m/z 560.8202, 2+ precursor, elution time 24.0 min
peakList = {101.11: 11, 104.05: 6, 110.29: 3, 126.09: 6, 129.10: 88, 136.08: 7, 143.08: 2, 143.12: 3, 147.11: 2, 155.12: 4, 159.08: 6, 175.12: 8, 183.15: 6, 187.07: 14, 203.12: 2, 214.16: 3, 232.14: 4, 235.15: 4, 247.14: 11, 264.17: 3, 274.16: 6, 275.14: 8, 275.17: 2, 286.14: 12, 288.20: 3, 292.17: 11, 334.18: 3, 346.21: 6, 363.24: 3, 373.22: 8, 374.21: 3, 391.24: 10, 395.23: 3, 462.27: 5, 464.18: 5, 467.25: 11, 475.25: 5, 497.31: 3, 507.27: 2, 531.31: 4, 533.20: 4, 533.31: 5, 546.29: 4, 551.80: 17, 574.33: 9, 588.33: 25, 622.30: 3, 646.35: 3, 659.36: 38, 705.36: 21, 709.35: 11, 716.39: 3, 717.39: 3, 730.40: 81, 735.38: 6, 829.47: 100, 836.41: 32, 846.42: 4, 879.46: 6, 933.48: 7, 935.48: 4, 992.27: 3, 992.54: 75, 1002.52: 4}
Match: KYVAAGWLGR (99%)
PTMs: none
Molecular formula: C53H81N15O12
Theoretical neutral mass: 1119.6189 Da
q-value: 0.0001
Observed mass: 1119.626 Da
Fragment assignments:
101.11  a1
136.08  imm Y
143.08  AA internal
175.12  y1
232.14  y2
264.17  a2
274.16  b2-18
275.14  b2-17
292.17  b2
334.18  YVA internal
363.24  a3
373.22  b3-18
374.21  b3-17
391.24  b3
462.27  b4
531.31  y4
533.31  b5
588.33  y5
659.36  y6
730.40  y7
829.47  y8
992.54  y9
Apparently also in the isolation window: DAVMMVEAGAK (2+, m/z 561.27): y1 147.11, b2 187.07, y3 275.17, b3 286.14, y4 346.21, y5 475.25, y6 574.33, y7 705.36, y8 836.41, y9 935.48

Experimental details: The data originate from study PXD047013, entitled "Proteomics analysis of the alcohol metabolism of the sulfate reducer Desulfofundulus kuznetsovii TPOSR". Sample origin: Desulfofundulus sp. TPOSR. Protease for the digest: trypsin. MS instrument: Orbitrap Exploris 480 | fragmentation: HCD.